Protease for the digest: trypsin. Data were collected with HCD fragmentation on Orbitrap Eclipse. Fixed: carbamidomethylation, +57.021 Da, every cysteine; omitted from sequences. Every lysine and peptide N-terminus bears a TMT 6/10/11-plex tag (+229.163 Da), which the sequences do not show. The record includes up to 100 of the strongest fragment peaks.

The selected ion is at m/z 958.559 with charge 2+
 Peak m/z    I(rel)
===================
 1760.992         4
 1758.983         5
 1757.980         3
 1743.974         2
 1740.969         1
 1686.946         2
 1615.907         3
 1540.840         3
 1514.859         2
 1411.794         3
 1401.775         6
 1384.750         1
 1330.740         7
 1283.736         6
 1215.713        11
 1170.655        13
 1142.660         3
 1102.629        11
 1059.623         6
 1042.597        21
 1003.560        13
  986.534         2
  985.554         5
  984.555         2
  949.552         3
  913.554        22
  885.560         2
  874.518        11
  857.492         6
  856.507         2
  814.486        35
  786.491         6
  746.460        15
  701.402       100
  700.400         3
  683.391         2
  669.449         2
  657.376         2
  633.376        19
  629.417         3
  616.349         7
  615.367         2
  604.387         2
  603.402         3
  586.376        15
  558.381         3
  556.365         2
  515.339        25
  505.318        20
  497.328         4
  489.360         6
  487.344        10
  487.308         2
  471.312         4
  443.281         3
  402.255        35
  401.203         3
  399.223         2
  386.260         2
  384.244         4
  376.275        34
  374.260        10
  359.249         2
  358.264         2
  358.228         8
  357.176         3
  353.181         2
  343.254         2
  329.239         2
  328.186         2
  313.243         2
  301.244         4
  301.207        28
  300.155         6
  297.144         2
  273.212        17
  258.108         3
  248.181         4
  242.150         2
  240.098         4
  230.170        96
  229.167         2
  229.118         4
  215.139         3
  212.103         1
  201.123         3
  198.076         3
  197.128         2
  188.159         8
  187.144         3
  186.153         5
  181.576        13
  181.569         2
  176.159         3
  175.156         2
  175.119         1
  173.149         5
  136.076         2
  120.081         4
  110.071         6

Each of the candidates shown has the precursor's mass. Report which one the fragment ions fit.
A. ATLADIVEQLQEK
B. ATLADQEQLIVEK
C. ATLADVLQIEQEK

Candidate A, ATLADIVEQLQEK.

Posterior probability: 0.99
Annotated peaks: 187.144 is int TL-CO, 197.128 is int TL-H2O, 201.123 is int DI-CO, 215.139 is int TL, 229.118 is int DI, 230.170 is intact tag, 240.098 is int EQ-H2O, 242.150 is int QL, 258.108 is int EQ, 273.212 is a1, 300.155 is int LAD, 301.207 is b1, 328.186 is int DIV, 357.176 is int VEQ, 358.264 is y1-H2O, 359.249 is y1-NH3, 374.260 is a2, 376.275 is y1, 384.244 is b2-H2O, 399.223 is int ADIV, 401.203 is int TLAD, 402.255 is b2, 487.308 is y2-H2O, 487.344 is a3, 497.328 is b3-H2O, 505.318 is y2, 515.339 is b3, 558.381 is a4, 586.376 is b4, 615.367 is y3-H2O, 616.349 is y3-NH3, 633.376 is y3, 683.391 is b5-H2O, 701.402 is b5, 746.460 is y4, 786.491 is a6, 814.486 is b6, 856.507 is y5-H2O, 857.492 is y5-NH3, 874.518 is y5, 885.560 is a7, 913.554 is b7, 949.552 is p-H2O 2+, 985.554 is y6-H2O, 986.534 is y6-NH3, 1003.560 is y6, 1042.597 is b8, 1102.629 is y7, 1142.660 is a9, 1170.655 is b9, 1215.713 is y8, 1283.736 is b10, 1330.740 is y9, 1384.750 is y10-NH3, 1401.775 is y10, 1411.794 is b11, 1514.859 is y11, 1540.840 is b12, 1615.907 is y12
Probable second peptide in the scan: VGGILAEDLTLDLK [z=2] - 386.260 is b2, 443.281 is b3, 489.360 is y2, 556.365 is b4, 604.387 is y3, 669.449 is b5, 984.555 is b8